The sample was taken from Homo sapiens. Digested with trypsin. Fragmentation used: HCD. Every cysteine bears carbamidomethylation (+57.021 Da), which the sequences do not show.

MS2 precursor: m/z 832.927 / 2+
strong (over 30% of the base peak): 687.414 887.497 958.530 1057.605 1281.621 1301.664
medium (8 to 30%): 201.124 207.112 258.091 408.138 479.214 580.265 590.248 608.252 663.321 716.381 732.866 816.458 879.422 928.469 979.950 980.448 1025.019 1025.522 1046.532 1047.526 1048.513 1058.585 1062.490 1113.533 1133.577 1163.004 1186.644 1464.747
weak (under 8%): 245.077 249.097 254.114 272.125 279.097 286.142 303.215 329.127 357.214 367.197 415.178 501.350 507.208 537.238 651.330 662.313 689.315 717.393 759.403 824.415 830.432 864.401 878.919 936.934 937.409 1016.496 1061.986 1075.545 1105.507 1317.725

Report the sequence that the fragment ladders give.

The uncharged mass of the precursor at m/z 832.927 (2+) is 1663.839 Da.

The y-ion series, read from the C-terminus, with a start of 19.018 (water plus a proton):
y2 303.215: +284.197 = a gap that fits K + R (order open)
y4 501.350: +198.135 = possibly V + V
y 687.414: +186.064 = a gap that fits W, or A + D, or E + G (order open)
y 816.458: +129.044 = possibly E
y 887.497: +71.039 = A
y 958.530: +71.033 = A
y 1057.605: +99.075 = V
y 1186.644: +129.039 = E
y 1301.664: +115.020 = D
y 1464.747: +163.083 = Y
Interval from the last y ion to the full peptide (MH+): 200.10 = a gap that fits L/I + S, or T + V (order open)

Stepping through the b ions from the N-terminus, beginning from a proton (1.007):
b2 201.124: +200.117 = a gap that fits L/I + S, or T + V (order open)
b4 479.214: +278.090 = a gap that fits D + Y, or F + M, or M + M(+15.99) (order open)
b5 608.252: +129.038 = E

What the steps support is <gap 200.117>YDEVAA<gap 129.044><gap 186.064><gap 198.135><gap 284.197>; they leave the rest open.

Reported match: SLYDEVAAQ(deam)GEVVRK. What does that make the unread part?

SL weighs 200.116, for the gap of 200.117.
Q(deam) weighs 129.043, for the gap of 129.044.
GE weighs 186.064, for the gap of 186.064.
VV weighs 198.137, for the gap of 198.135.
RK weighs 284.196, for the gap of 284.197.
Calculated mass 1663.842 Da; observed 1663.839 Da.

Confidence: secure, 99%
Matched peaks: b2 (201.12), internal DE (245.08), internal AAQ(deam) (272.13), internal YD (279.10), internal GEV (286.14), y2 (303.22), internal YDE (408.14), b4 (479.21), y4 (501.35), internal YDEV (507.21), a5 (580.27), b5-H2O (590.25), b5 (608.25), y12^2+ (651.33), y6 (687.41), b6-H2O (689.32), y13^2+ (732.87), y7 (816.46), parent-NH3^2+ (824.42), y8 (887.50), y9 (958.53), y10 (1057.61), y11 (1186.64), y12 (1301.66), y13 (1464.75)